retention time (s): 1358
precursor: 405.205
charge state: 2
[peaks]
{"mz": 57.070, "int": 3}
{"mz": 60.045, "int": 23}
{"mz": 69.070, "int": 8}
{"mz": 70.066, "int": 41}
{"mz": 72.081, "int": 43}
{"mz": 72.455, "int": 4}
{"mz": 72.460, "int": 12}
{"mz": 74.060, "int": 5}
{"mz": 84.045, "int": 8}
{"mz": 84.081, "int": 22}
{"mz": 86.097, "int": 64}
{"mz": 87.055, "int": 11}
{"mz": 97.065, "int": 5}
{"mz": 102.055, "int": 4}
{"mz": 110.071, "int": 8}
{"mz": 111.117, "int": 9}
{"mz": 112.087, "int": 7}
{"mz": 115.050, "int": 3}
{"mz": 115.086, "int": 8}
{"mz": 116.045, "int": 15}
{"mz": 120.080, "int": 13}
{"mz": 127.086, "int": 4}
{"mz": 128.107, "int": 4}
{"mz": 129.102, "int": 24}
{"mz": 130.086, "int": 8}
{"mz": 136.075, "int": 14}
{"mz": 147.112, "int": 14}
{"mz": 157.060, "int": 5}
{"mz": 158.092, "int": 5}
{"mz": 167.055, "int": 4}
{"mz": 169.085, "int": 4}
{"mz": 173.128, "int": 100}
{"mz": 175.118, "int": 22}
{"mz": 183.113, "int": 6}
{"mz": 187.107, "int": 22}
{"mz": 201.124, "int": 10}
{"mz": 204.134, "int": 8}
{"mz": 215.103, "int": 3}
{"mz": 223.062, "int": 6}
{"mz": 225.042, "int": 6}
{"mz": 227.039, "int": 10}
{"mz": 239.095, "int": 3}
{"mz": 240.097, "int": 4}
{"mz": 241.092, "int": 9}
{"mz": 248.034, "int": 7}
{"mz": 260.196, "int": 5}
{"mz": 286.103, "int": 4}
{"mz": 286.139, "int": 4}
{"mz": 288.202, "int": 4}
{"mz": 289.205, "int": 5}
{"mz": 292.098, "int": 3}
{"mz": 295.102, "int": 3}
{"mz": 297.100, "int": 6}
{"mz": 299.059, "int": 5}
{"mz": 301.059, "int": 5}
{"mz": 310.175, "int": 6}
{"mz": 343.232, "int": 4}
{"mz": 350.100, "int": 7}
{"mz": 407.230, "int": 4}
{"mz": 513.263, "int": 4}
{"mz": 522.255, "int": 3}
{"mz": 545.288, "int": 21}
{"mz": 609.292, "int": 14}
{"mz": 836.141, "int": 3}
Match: SLSDM[+15.9949]LK
Chance of being right: 75%
Next best: SISDM[+15.9949]LK (confidence 20%)
The I/L forms fit the peaks equally well.
Observed mass: 808.395 Da
Peak labels, taking the likeliest candidate: {"173.128": "a2", "86.097": "immonium L/I", "129.102": "y1-H2O", "60.045": "a1", "84.081": "immonium K-NH3", "545.288": "y5-CH4SO", "609.292": "y5", "147.112": "y1", "201.124": "b2", "130.086": "y1-NH3", "350.100": "SDM[+15.9949] internal", "183.113": "b2-H2O", "260.196": "y2", "407.230": "y3", "343.232": "y3-CH4SO", "522.255": "y4"}

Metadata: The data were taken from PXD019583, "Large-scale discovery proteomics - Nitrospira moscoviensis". The sample under study is from Nitrospira moscoviensis. The protein sample was treated with trypsin for digestion. The mass spectrometer was Q Exactive.